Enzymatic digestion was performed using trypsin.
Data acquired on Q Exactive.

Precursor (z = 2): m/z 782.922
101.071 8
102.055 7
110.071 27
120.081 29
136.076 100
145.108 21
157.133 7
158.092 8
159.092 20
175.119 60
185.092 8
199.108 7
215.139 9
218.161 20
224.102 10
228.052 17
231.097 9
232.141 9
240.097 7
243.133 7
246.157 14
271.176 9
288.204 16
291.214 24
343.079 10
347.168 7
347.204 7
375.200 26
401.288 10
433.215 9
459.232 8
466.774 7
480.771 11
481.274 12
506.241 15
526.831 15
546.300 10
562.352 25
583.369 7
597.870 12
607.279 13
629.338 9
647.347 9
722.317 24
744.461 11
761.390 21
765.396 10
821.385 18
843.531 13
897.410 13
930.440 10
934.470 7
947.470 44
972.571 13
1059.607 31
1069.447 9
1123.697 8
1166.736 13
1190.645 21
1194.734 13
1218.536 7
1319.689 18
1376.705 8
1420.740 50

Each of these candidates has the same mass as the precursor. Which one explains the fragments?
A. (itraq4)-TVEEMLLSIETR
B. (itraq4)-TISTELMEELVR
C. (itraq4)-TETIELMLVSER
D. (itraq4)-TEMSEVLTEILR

D, that is, (itraq4)-TEMSEVLTEILR. Counting the matched b and y ions gives 4 for A, 3 for B, 5 for C and 15 for D.

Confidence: 99%
What each peak is: 175.119 [y1]; 288.204 [y2]; 401.288 [y3]; 744.461 [y6]; 843.531 [y7]; 972.571 [y8]; 1059.607 [y9]; 1190.645 [y10]; 1319.689 [y11]; 246.157 [b1]; 375.200 [b2]; 506.241 [b3]; 722.317 [b5]; 821.385 [b6]; 934.470 [b7]; 158.092 [y1-NH3]; 271.176 [y2-NH3]; 218.161 [a1]; 347.204 [a2]; 102.055 [imm. E]; 145.108 [tag ion]